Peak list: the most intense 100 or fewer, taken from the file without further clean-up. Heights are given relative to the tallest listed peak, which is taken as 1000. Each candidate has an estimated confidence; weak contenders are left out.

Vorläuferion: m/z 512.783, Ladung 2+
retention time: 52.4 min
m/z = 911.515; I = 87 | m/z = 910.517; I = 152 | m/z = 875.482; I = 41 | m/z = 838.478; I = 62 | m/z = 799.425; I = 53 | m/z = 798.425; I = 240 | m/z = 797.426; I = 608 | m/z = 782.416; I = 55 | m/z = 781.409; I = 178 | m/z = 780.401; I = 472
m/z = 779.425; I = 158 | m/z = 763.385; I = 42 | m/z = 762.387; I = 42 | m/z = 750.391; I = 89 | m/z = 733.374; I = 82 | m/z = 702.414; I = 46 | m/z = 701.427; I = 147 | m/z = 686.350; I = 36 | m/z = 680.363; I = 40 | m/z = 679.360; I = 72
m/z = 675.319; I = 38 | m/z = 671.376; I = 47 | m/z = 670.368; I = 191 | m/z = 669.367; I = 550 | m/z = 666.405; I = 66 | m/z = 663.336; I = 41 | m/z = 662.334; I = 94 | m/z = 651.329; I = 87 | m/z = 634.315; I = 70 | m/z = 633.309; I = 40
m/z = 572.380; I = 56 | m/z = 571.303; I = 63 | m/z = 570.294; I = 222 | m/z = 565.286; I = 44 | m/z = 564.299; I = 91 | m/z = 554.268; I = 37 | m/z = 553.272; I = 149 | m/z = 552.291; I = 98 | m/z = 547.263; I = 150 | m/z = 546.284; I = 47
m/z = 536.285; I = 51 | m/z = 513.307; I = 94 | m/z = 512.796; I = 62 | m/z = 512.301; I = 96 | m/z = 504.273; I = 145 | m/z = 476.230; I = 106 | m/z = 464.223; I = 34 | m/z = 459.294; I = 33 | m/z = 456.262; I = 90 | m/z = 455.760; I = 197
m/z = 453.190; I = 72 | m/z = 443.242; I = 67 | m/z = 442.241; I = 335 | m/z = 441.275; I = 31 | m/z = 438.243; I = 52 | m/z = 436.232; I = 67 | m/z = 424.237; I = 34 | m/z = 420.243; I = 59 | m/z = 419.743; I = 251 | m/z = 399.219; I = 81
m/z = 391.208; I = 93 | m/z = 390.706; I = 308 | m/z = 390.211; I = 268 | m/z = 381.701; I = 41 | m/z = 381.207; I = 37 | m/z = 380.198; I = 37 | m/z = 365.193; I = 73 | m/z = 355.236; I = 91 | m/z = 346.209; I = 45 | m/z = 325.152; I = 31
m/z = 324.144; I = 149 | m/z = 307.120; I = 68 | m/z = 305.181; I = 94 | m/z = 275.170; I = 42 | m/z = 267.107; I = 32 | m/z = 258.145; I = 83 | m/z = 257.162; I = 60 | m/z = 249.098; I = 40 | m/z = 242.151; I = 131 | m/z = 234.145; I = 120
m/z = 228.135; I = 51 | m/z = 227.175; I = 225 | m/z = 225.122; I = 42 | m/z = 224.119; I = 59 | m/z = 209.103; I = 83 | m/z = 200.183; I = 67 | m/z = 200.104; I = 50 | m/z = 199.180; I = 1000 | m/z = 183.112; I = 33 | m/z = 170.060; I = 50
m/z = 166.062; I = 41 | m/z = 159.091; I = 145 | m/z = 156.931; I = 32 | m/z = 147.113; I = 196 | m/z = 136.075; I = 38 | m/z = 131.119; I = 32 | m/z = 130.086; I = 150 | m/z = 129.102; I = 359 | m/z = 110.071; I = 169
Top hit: WHELLAQK (almost certain)
Modifications: none | Chemical formula: C48H73N13O12 | Calculated mass: 1023.5502 Da | Intensity explained: 21% | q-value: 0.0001 | Organism: Mus musculus | Neutral mass: 1023.551 Da | Order not fixed by the main ion series: none
Peaks accounted for:
Imm-H 110.071
y1-H2O 129.102
y1-NH3 130.086
y1 147.113
Imm-W 159.091
y2-H2O 257.162
y2-NH3 258.145
y2 275.170
b2 324.144
y3 346.209
y7++ 419.743
y7++ isotope 420.243
b3 453.190
y4 459.294
precursor-NH3++ 504.273
y5 572.380
b5 679.360
b5 isotope 680.363
y6 701.427
b6 750.391
y7 838.478

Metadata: This one is from Mus musculus. The peptides result from digestion with trypsin. Note that the data were acquired on Orbitrap Exploris 480 with HCD fragmentation.